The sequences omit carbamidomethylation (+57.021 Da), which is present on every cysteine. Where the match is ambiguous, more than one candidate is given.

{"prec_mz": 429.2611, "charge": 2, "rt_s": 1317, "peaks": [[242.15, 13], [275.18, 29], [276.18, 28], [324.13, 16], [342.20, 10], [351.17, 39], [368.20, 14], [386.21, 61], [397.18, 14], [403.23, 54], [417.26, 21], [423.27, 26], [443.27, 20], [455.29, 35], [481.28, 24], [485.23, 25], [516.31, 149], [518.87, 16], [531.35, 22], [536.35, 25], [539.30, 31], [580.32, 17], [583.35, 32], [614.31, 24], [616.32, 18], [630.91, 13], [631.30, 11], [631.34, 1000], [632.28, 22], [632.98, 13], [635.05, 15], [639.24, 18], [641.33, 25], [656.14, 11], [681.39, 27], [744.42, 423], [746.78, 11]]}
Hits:
1) LLDIQQK [0.98]
Chemical formula: C38H68N10O12 | Backbone bonds with an ion: 5 of 6 | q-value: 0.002 | From protein: Flagellar associated protein (CHLRE_14g614850v5, A0A2K3CXH6) | Protein positions: 1852-1858 | Protein's organism: Chlamydomonas reinhardtii | Observed mass: 856.508 Da
Marked peaks:
342.20,b3
386.21,y3-17
403.23,y3
455.29,b4
485.23,internal DIQQ
516.31,y4
583.35,b5
614.31,y5-17
631.34,y5
744.42,y6

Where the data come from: Sample origin: Chlamydomonas reinhardtii. The sample: material: purified mitochondria; extract: immunoprecipitation eluate. Proteolytic enzyme: trypsin. Spectra were acquired on Q Exactive.